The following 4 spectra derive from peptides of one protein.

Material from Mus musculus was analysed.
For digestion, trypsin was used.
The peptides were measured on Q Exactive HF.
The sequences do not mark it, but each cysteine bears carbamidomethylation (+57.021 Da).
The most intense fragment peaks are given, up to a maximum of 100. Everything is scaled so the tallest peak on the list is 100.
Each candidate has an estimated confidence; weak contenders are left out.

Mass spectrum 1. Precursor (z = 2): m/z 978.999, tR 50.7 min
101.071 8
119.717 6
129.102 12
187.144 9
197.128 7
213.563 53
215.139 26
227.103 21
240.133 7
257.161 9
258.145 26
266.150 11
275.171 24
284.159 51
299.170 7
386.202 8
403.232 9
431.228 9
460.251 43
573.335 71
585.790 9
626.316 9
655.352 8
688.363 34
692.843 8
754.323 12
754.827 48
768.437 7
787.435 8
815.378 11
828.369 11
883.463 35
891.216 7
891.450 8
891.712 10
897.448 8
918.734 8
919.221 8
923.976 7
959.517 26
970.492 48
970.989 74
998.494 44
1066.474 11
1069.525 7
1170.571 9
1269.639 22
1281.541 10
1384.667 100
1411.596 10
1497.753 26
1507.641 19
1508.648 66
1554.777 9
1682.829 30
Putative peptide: RLQQELDDATVDLGQQK (high)
Peak labels: [(275.171, "y2"), (403.232, "y3"), (460.251, "y4"), (573.335, "y5"), (688.363, "y6"), (787.435, "y7"), (959.517, "y9"), (655.352, "b5"), (768.437, "b6"), (883.463, "b7"), (998.494, "b8"), (1069.525, "b9"), (1170.571, "b10"), (585.790, "b10²⁺"), (1269.639, "b11"), (1384.667, "b12"), (692.843, "b12²⁺"), (1497.753, "b13"), (1554.777, "b14"), (1682.829, "b15"), (129.102, "y1-H2O"), (257.161, "y2-H2O"), (258.145, "y2-NH3"), (386.202, "y3-NH3"), (626.316, "b11-H2O²⁺"), (897.448, "b16-NH3²⁺"), (970.492, "precursor-NH3²⁺"), (299.170, "internal LGQ"), (101.071, "immonium Q"), (970.989, "precursor-NH3²⁺ M+1")]

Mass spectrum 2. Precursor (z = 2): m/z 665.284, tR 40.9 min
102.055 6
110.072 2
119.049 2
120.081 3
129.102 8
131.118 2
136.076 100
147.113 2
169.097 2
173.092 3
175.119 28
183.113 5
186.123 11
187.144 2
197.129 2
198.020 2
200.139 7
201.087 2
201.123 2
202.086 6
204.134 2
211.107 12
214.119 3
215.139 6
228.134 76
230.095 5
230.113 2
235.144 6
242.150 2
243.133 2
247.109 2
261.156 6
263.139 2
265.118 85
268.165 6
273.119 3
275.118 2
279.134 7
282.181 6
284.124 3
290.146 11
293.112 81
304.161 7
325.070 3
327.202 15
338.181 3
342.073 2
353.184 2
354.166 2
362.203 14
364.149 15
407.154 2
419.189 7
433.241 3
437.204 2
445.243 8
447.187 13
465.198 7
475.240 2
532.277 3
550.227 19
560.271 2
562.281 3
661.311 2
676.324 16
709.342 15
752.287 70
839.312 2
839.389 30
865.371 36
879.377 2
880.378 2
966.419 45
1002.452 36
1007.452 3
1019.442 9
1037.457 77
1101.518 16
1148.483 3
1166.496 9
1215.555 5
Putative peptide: YEATISDMEDR (high)
Peak labels: [(175.119, "y1"), (290.146, "y2"), (419.189, "y3"), (550.227, "y4"), (752.287, "y6"), (865.371, "y7"), (966.419, "y8"), (1037.457, "y9"), (1166.496, "y10"), (293.112, "b2"), (364.149, "b3"), (465.198, "b4"), (273.119, "y2-NH3"), (1019.442, "y9-H2O"), (1148.483, "y10-H2O"), (447.187, "b4-H2O"), (560.271, "b5-H2O"), (265.118, "a2"), (437.204, "a4"), (173.092, "internal AT"), (183.113, "internal IS-H2O"), (187.144, "internal TI-CO"), (197.129, "internal TI-H2O"), (201.087, "internal EA"), (201.123, "internal IS"), (215.139, "internal TI"), (102.055, "immonium E"), (136.076, "immonium Y")]
Probable co-eluting peptide: INVYYNEATGGK, charge 2, m/z 664.83; its peaks: y1 147.113, y2 204.134, b2 228.134, y3 261.156, b3 327.202, y4 362.203, y5 433.241, y6 562.281, y7 676.324, y8 839.389, y9 1002.452, y10 1101.518, y11 1215.555

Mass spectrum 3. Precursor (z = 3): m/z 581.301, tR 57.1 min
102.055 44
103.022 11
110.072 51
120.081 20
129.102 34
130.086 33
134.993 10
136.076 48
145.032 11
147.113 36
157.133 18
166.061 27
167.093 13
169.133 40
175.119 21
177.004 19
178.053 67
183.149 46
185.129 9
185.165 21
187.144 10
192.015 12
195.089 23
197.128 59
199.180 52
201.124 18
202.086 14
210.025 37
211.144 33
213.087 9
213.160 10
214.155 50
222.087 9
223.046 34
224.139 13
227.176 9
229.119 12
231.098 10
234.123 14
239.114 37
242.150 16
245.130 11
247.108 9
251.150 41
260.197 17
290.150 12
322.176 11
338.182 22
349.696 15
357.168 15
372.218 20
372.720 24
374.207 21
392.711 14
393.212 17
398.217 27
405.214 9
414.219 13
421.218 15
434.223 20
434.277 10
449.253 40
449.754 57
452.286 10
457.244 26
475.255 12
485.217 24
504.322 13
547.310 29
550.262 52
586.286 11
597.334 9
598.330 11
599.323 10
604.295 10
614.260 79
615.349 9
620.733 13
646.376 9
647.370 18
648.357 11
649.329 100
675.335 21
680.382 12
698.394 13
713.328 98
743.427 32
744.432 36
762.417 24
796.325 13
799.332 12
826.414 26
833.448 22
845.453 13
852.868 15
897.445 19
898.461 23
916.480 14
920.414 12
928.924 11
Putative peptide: QLPIYTEAIVEM[+15.9949]YR (high)
Peak labels: [(175.119, "y1"), (338.182, "y2"), (485.217, "y3"), (614.260, "y4"), (713.328, "y5"), (357.168, "y5²⁺"), (826.414, "y6"), (897.445, "y7"), (242.150, "b2"), (452.286, "b4"), (615.349, "b5"), (916.480, "b8"), (421.218, "y3-CH4SO"), (550.262, "y4-CH4SO"), (649.329, "y5-CH4SO"), (762.417, "y6-CH4SO"), (833.448, "y7-CH4SO"), (224.139, "b2-H2O"), (322.176, "b3-NH3"), (434.277, "b4-H2O"), (597.334, "b5-H2O"), (898.461, "b8-H2O"), (214.155, "a2"), (374.207, "internal PIY"), (475.255, "internal PIYT"), (604.295, "internal PIYTE"), (675.335, "internal PIYTEA"), (102.055, "immonium E"), (136.076, "immonium Y")]

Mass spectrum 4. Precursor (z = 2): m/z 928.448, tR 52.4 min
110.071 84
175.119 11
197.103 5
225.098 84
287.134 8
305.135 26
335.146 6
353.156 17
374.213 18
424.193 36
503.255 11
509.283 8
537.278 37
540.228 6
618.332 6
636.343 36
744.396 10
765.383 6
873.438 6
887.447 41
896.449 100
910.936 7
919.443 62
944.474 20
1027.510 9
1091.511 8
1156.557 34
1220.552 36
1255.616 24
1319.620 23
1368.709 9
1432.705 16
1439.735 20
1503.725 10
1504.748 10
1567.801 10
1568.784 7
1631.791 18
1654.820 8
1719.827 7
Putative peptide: HSQALVEM[+15.9949]AEQLEQAR (high)
Peak labels: [(175.119, "y1"), (374.213, "y3"), (503.255, "y4"), (744.396, "y6"), (873.438, "y7"), (944.474, "y8"), (1091.511, "y9"), (1220.552, "y10"), (1319.620, "y11"), (1432.705, "y12"), (1631.791, "y14"), (225.098, "b2"), (353.156, "b3"), (424.193, "b4"), (537.278, "b5"), (636.343, "b6"), (765.383, "b7"), (1027.510, "y9-CH4SO"), (1156.557, "y10-CH4SO"), (1255.616, "y11-CH4SO"), (1368.709, "y12-CH4SO"), (1439.735, "y13-CH4SO"), (1567.801, "y14-CH4SO"), (335.146, "b3-H2O"), (618.332, "b6-H2O"), (197.103, "a2"), (509.283, "a5"), (896.449, "precursor-CH4SO²⁺"), (919.443, "precursor-H2O²⁺"), (287.134, "internal SQA"), (110.071, "immonium H")]

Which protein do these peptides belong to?
Myosin-14 (Myh14, Q6URW6).